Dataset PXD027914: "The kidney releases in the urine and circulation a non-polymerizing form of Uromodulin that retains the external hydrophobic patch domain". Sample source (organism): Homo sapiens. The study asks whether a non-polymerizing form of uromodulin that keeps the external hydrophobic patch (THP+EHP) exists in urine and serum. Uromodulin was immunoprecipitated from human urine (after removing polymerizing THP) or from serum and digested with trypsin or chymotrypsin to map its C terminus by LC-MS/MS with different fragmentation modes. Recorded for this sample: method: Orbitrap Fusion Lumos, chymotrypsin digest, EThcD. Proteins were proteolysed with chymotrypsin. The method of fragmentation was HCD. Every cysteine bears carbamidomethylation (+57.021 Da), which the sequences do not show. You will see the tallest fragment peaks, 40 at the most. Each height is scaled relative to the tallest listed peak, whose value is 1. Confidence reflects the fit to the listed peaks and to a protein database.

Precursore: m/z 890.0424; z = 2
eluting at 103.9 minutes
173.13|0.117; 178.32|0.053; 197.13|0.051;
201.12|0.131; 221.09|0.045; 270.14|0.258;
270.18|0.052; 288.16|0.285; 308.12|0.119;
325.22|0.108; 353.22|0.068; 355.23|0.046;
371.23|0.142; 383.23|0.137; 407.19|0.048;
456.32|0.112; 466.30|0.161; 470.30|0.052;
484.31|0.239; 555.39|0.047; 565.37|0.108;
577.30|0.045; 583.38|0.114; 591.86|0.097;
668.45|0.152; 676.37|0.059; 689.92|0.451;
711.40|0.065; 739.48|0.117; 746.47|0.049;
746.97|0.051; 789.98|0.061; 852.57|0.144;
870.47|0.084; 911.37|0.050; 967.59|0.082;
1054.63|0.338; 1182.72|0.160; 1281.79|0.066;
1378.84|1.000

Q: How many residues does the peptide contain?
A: It contains 17 residues.

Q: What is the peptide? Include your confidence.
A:
#1 SISIPVKSDIAPVARLL [very high, 99%]

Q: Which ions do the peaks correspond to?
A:
| m/z | ion |
|---|---|
| 173.13 | a2 |
| 197.13 | int. PV |
| 201.12 | b2 |
| 270.14 | b3-H2O |
| 288.16 | b3 |
| 325.22 | int. PVK |
| 383.23 | b4-H2O |
| 591.86 | y11++ |
| 668.45 | y6 |
| 689.92 | y13++ |
| 739.48 | y7 |
| 746.47 | y14++ |
| 746.97 | y14++ M+1 |
| 789.98 | y15++ |
| 852.57 | y8 |
| 967.59 | y9 |
| 1054.63 | y10 |
| 1182.72 | y11 |
| 1281.79 | y12 |
| 1378.84 | y13 |

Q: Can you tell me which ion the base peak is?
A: The signal at m/z 1378.84 corresponds to y13, namely the last 13 residues (PVKSDIAPVARLL), charge 1+.

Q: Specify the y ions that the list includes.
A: y6, y7, y8, y9, y10, y11, y12, y13, y14 and y15.

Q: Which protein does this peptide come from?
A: Alpha-2-macroglobulin (A2M, P01023), residues 525 to 541.

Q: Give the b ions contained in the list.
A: b2 and b3.